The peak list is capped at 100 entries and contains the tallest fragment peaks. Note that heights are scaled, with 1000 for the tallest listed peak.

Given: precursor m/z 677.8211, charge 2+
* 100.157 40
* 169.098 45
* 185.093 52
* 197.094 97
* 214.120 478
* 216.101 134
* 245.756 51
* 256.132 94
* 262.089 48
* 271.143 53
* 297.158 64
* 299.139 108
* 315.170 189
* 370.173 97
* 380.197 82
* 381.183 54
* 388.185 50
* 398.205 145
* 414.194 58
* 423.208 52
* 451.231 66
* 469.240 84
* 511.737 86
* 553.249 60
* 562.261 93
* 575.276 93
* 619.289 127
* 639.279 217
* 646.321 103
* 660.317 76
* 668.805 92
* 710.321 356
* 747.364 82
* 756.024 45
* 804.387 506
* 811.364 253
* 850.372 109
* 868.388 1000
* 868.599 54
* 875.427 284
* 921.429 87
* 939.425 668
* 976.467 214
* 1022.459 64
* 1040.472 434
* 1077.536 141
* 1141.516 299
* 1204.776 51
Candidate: VNTTAGTASEM(+15.99)TR
Match confidence: high, 99%
Chemical formula: C52H91N17O23S; Theoretical neutral mass: 1353.6194 Da; Explained intensity: 76%; Bond coverage: 8 of 12; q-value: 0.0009; Protein: Iron-containing alcohol dehydrogenase (GFC01_00315, A0A6N7IMC2); Position in protein: 140-152; Observed mass: 1353.628 Da; Peptide ends: one end was not made by the enzyme; Stretches of unproven order: V1-N2, S9-E10, M11-R13
Labelled peaks:
y8	868.388
y9	939.425
y8-CH4SO	804.387
b2	214.120
y10	1040.472
y6	710.321
y11	1141.516
y9-CH4SO	875.427
y7	811.364
y5	639.279
b3	315.170
b4-H2O	398.205
internal NT	216.101
y8-H2O	850.372
y6-CH4SO	646.321
b2-NH3	197.094
y11-H2O^2	562.261
y10-H2O^2	511.737
b5-H2O	469.240
y7-CH4SO	747.364
b3-H2O	297.158
y10-H2O	1022.459
y3	423.208
internal NTTA	388.185

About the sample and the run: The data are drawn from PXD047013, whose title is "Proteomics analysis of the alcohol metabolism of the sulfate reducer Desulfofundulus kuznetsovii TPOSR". The sample under study is from Desulfofundulus sp. TPOSR. Sample details: strain: TPOSR (DSM 110707); genome: GCF_011393055.1; material: cells; treatment: methanol (20 mM) as electron donor; time: mid-exponential phase. Proteolysis: trypsin. Fragmentation: HCD; instrument: Orbitrap Exploris 480.